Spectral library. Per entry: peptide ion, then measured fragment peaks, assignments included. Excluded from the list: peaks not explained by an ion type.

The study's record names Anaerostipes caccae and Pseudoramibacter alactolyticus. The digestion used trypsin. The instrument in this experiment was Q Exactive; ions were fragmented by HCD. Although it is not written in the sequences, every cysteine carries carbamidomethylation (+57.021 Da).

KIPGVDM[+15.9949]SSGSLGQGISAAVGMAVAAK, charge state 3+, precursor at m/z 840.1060
1. x=1430.704; height=16; ion=b15
2. x=1245.611; height=14; ion=b13
3. x=1188.589; height=10; ion=b12
4. x=1145.628; height=22; ion=y13
5. x=1139.072; height=11; ion=y25^2+
6. x=1088.621; height=10; ion=y12
7. x=975.532; height=100; ion=y11
8. x=931.458; height=10; ion=b9
9. x=888.498; height=20; ion=y10
10. x=817.460; height=35; ion=y9
11. x=746.425; height=38; ion=y8
12. x=715.855; height=18; ion=b15^2+
13. x=647.352; height=48; ion=y7
14. x=459.294; height=13; ion=y5
15. x=388.257; height=14; ion=y4
16. x=289.187; height=14; ion=y3
17. x=242.186; height=15; ion=b2
18. x=230.114; height=10; ion=int SAA
19. x=218.150; height=11; ion=y2
20. x=201.123; height=13; ion=y2-NH3
Certainty: 0.98

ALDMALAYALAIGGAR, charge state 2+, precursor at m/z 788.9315
1. x=1392.729; height=13; ion=y14
2. x=1277.712; height=8; ion=y13
3. x=1146.664; height=33; ion=y12
4. x=1075.628; height=67; ion=y11
5. x=962.543; height=100; ion=y10
6. x=891.505; height=83; ion=y9
7. x=728.442; height=41; ion=y8
8. x=686.355; height=5; ion=b7
9. x=657.405; height=24; ion=y7
10. x=615.319; height=6; ion=b6
11. x=544.322; height=22; ion=y6
12. x=502.233; height=27; ion=b5
13. x=474.240; height=5; ion=a5
14. x=473.285; height=14; ion=y5
15. x=431.195; height=14; ion=b4
16. x=419.229; height=6; ion=int ALAY
17. x=387.207; height=4; ion=int MALA
18. x=360.199; height=19; ion=y4
19. x=343.174; height=3; ion=y4-NH3
20. x=318.112; height=21; ion=int DMA
21. x=316.170; height=4; ion=int MAL
22. x=303.178; height=4; ion=y3
23. x=300.156; height=42; ion=b3
24. x=256.165; height=6; ion=int ALA
25. x=247.074; height=8; ion=int DM
26. x=203.085; height=5; ion=int MA
27. x=185.129; height=13; ion=b2
28. x=175.119; height=6; ion=y1
29. x=157.134; height=13; ion=a2
Certainty: 0.99

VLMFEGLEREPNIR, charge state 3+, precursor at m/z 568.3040
1. x=802.921; height=20; ion=y13^2+ iso1
2. x=802.419; height=18; ion=y13^2+
3. x=745.876; height=100; ion=y12^2+
4. x=680.356; height=38; ion=y11^2+
5. x=606.823; height=8; ion=y10^2+
6. x=542.302; height=23; ion=y9^2+
7. x=499.300; height=14; ion=y4
8. x=402.245; height=7; ion=y3
9. x=288.203; height=6; ion=y2
10. x=228.135; height=6; ion=int NI
11. x=213.160; height=16; ion=b2
12. x=185.165; height=32; ion=a2
13. x=175.120; height=17; ion=y1
14. x=158.092; height=6; ion=y1-NH3
15. x=120.081; height=14; ion=immonium F
Certainty: 0.99

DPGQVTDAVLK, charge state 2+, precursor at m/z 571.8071
1. x=873.497; height=7; ion=y8
2. x=745.449; height=28; ion=y7
3. x=646.380; height=34; ion=y6
4. x=497.236; height=7; ion=b5
5. x=430.301; height=8; ion=y4
6. x=398.166; height=22; ion=b4
7. x=387.186; height=17; ion=int VTDA
8. x=288.119; height=8; ion=int TDA
9. x=283.140; height=13; ion=int PGQ
10. x=270.109; height=14; ion=b3
11. x=260.196; height=21; ion=y2
12. x=252.098; height=12; ion=b3-H2O
13. x=213.087; height=20; ion=b2
14. x=186.087; height=14; ion=int GQ
15. x=185.092; height=37; ion=a2
16. x=155.082; height=7; ion=int PG
17. x=147.113; height=36; ion=y1
18. x=130.086; height=14; ion=y1-NH3
19. x=129.102; height=31; ion=y1-H2O
20. x=101.071; height=16; ion=immonium Q
21. x=86.097; height=100; ion=immonium L/I
22. x=84.081; height=23; ion=immonium K-NH3
23. x=84.045; height=10; ion=immonium Q-NH3
Certainty: 0.99

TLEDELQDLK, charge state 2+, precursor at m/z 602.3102
1. x=989.479; height=32; ion=y8
2. x=971.466; height=7; ion=y8-H2O
3. x=860.436; height=12; ion=y7
4. x=745.411; height=6; ion=y6
5. x=616.371; height=7; ion=y5
6. x=503.283; height=8; ion=y4
7. x=487.204; height=2; ion=int LEDE
8. x=486.256; height=3; ion=y4-NH3
9. x=375.224; height=9; ion=y3
10. x=374.121; height=4; ion=int EDE
11. x=357.176; height=4; ion=int LQD
12. x=356.108; height=3; ion=int EDE-H2O
13. x=260.197; height=8; ion=y2
14. x=245.077; height=3; ion=int ED
15. x=244.093; height=2; ion=int QD
16. x=243.134; height=3; ion=int LE
17. x=227.067; height=3; ion=int ED-H2O
18. x=215.139; height=25; ion=b2
19. x=197.129; height=3; ion=b2-H2O
20. x=187.144; height=100; ion=a2
21. x=147.113; height=9; ion=y1
22. x=130.086; height=3; ion=y1-NH3
23. x=129.102; height=11; ion=y1-H2O
24. x=102.055; height=5; ion=immonium E
25. x=101.072; height=12; ion=immonium Q
26. x=86.097; height=40; ion=immonium L/I
27. x=84.081; height=9; ion=immonium K-NH3
28. x=84.045; height=5; ion=immonium E-H2O
Certainty: 0.99

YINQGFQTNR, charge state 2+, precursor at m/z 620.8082
1. x=964.460; height=85; ion=y8
2. x=947.438; height=15; ion=y8-NH3
3. x=850.417; height=24; ion=y7
4. x=722.356; height=59; ion=y6
5. x=665.332; height=12; ion=y5
6. x=518.264; height=15; ion=y4
7. x=391.197; height=8; ion=b3
8. x=390.209; height=15; ion=y3
9. x=289.161; height=5; ion=y2
10. x=277.154; height=23; ion=b2
11. x=249.159; height=98; ion=a2
12. x=243.109; height=13; ion=int NQ
13. x=175.119; height=10; ion=y1
14. x=136.076; height=100; ion=immonium Y
15. x=120.081; height=7; ion=immonium F
16. x=101.071; height=5; ion=immonium Q
17. x=87.056; height=8; ion=immonium N
18. x=86.097; height=50; ion=immonium L/I
Certainty: 0.99